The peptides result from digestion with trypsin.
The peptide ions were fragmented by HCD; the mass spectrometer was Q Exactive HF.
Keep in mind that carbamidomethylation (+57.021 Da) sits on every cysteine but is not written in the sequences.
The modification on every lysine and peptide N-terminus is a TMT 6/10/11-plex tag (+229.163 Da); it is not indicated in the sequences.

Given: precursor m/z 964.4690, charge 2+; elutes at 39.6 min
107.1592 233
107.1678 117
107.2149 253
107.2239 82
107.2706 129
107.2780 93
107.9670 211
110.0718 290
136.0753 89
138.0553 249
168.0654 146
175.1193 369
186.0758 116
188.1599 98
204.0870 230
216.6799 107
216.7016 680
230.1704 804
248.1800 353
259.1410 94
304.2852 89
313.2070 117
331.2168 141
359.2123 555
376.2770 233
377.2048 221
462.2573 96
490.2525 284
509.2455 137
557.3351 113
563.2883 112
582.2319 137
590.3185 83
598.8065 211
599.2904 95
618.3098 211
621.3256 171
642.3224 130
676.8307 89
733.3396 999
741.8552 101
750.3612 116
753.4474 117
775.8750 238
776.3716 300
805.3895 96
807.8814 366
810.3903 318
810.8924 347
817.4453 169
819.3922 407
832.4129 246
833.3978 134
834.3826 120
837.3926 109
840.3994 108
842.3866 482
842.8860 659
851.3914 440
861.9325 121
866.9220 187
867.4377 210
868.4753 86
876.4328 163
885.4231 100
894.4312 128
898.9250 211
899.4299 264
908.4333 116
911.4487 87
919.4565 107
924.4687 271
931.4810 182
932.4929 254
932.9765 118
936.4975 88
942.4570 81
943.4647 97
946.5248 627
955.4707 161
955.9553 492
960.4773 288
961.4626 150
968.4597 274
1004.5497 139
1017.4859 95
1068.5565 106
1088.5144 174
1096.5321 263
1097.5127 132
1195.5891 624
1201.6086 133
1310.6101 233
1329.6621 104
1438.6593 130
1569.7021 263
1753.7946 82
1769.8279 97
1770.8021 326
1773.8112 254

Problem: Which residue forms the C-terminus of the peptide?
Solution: The residue is arginine (R).

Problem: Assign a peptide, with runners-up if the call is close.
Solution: EMQDVQGALQCYTR [very strong, 99%]

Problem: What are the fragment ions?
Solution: 733.34 b4; 230.17 tag ion; 1195.59 y10; 359.21 b1; 955.96 p-17(2+); 175.12 y1; 960.48 b6; 490.25 b2; 968.46 y8; 1569.70 y13; 1096.53 y9; 832.41 b5; 1310.61 y11; 618.31 b3; 1088.51 b8; 955.47 p-18(2+); 331.22 a1; 582.23 y4-17; 1201.61 b9; 1438.66 y12; 840.40 y6; 1329.66 b10; 943.46 b6-18 iso1; 462.26 a2; 1017.49 b7; 259.14 y2-17; 136.08 Imm-Y; 911.45 y7; 590.32 a3; 1753.79 b13; 942.46 b6-18